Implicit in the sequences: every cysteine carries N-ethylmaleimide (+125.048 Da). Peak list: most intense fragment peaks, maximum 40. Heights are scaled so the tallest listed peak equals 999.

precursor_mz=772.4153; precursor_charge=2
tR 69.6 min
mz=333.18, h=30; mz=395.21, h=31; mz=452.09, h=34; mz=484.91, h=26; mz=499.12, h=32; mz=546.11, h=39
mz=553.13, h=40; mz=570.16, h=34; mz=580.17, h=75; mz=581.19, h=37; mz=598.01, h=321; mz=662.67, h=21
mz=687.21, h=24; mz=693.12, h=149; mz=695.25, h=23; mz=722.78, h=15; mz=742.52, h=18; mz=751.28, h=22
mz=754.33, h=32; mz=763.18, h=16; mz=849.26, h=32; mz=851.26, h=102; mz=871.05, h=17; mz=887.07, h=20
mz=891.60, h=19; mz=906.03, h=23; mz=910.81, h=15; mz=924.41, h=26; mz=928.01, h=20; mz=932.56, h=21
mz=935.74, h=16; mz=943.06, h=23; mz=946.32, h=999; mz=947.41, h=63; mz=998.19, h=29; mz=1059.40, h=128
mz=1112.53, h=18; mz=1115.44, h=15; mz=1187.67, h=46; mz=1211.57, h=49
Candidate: VAGEQLPGVFNVSAR [confident]
Calculated monoisotopic mass: 1542.8154 Da
Mass error: +0.4 ppm
Precursor neutral mass: 1542.816 Da
Ions assigned: y3 = 333.18; b5 = 484.91; y5 = 546.11; a6 = 570.16; b6-H2O = 580.17; b6 = 598.01; y13²⁺ = 687.21; y6 = 693.12; b7 = 695.25; y8 = 849.26; b9 = 851.26; y9 = 946.32; y9+i = 947.41; b10 = 998.19; y10 = 1059.40; b12 = 1211.57

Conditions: The digesting enzyme was trypsin. Tandem mass spectra were obtained on Orbitrap Fusion Lumos by means of CID fragmentation. Fragment masses are of low resolution, good to about 0.5 m/z.